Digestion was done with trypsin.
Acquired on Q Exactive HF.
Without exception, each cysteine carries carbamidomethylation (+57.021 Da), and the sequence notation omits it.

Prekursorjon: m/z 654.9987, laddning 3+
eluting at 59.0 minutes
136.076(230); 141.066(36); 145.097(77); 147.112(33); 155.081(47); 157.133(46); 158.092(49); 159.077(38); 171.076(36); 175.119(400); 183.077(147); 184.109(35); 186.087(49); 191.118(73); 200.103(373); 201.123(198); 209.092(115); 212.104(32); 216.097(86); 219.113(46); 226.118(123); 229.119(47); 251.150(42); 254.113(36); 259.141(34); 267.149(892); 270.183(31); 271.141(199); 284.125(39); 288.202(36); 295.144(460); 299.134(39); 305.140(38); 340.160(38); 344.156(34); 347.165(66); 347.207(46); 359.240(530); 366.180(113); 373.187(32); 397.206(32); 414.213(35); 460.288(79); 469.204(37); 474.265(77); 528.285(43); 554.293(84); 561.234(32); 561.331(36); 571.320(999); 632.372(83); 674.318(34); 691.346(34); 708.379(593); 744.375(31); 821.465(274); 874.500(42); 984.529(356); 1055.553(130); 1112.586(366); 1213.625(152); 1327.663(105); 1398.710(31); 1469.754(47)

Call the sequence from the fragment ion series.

Precursor neutral mass is 1961.974 Da (m/z 654.9987, charge state 3+).

y-ion ladder, read starting at the C-terminus, from H2O plus a proton (19.018):
y1 175.119: +156.101 = R
y2 288.202: +113.083 = L/I
y3 359.240: +71.038 = A
y4 474.265: +115.025 = D
y5 571.320: +97.055 = P
y6 708.379: +137.059 = H
y7 821.465: +113.086 = L/I
y8 984.529: +163.064 = Y
y9 1055.553: +71.024 = A
y10 1112.586: +57.033 = G
y11 1213.625: +101.039 = T
y12 1327.663: +114.038 = N
y13 1398.710: +71.047 = A
y14 1469.754: +71.044 = A
The whole peptide (MH+) lies 493.23 above the last y ion, matching a stretch of undetermined residues

b series, N-terminal end first, starting from the mass of a proton (1.007):
b2 295.144: +294.137 = maybe F + F
b3 366.180: +71.036 = A

Given the precursor mass, the b ion at 366.180 and the y ion at 1469.754 break bonds that are 128.05 apart: Q

What the steps support is [294.137]AQAANTGAYLHPDALR; they leave the rest open. L stands for leucine or isoleucine, which have the same mass.

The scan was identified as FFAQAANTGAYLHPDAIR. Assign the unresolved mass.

FF accounts for the 294.137 gap (calc. 294.137).
Whole peptide: calculated 1961.975 Da, measured 1961.974.

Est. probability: 99%
Assigned peaks: 175.119 (y1 +R) | 288.202 (y2 +I) | 359.240 (y3 +A) | 474.265 (y4 +D) | 571.320 (y5 +P) | 708.379 (y6 +H) | 821.465 (y7 +L) | 984.529 (y8 +Y) | 1055.553 (y9 +A) | 528.285 (y9²⁺) | 1112.586 (y10 +G) | 1213.625 (y11 +T) | 1327.663 (y12 +N) | 1398.710 (y13 +A) | 1469.754 (y14 +A) | 295.144 (b2 +FF) | 366.180 (b3 +A) | 158.092 (y1-NH3) | 554.293 (y5-NH3) | 691.346 (y6-NH3) | 267.149 (a2) | 141.066 (internal-TG-H2O) | 159.077 (internal-TG) | 186.087 (internal-AN) | 191.118 (internal-FA-CO) | 200.103 (internal-AQ) | 216.097 (internal-NT) | 219.113 (internal-FA) | 251.150 (internal-LH) | 271.141 (internal-AQA) | 284.125 (internal-PDA) | 344.156 (internal-ANTG) | 397.206 (internal-PDAI) | 414.213 (internal-YLH) | 136.076 (imm Y)